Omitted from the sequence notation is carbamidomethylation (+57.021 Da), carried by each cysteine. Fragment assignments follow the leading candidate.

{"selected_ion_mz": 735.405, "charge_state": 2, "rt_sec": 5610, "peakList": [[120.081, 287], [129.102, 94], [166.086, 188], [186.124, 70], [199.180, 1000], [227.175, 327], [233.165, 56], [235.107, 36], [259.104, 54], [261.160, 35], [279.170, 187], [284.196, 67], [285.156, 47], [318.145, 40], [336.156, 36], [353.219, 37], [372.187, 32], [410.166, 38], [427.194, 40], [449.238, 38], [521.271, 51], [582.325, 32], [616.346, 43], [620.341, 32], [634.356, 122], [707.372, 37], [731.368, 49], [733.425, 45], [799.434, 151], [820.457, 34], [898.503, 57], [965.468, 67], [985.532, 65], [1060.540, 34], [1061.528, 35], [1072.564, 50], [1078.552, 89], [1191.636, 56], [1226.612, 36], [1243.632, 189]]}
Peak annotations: y1 +F at 166.086 | y2 +L at 279.170 | y7 at 799.434 | y8 +V at 898.503 | y9 +S at 985.532 | y10 +S at 1072.564 | y12 +GN at 1243.632 | b2 +II at 227.175 | b3 +G at 284.196 | b12 at 1191.636 | y2-H2O at 261.160 | y12-NH3 at 1226.612 | a2 at 199.180 | internal-GK at 186.124 | internal-SF at 235.107 | internal-GNS at 259.104 | internal-IGN at 285.156 | internal-TSF-H2O at 318.145 | internal-TSF at 336.156 | internal-IGNS at 372.187 | internal-TSFL at 449.238 | F immonium at 120.081
Sequences that fit:
- IIGNSSVGKTSFLF | 50%
- LIGNSSVGKTSFLF | 50%

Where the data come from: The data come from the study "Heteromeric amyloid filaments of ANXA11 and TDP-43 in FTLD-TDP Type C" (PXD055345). Biological source: Homo sapiens. Sample conditions: material: prefrontal cortex, sarkosyl-insoluble filament extract; clinical group: FTLD-TDP type C; extract: sarkosyl-insoluble, chymotrypsin digest; fraction: 3. Proteins were subjected to digestion with chymotrypsin. The instrument in this experiment was Q Exactive Plus; ions were fragmented by HCD.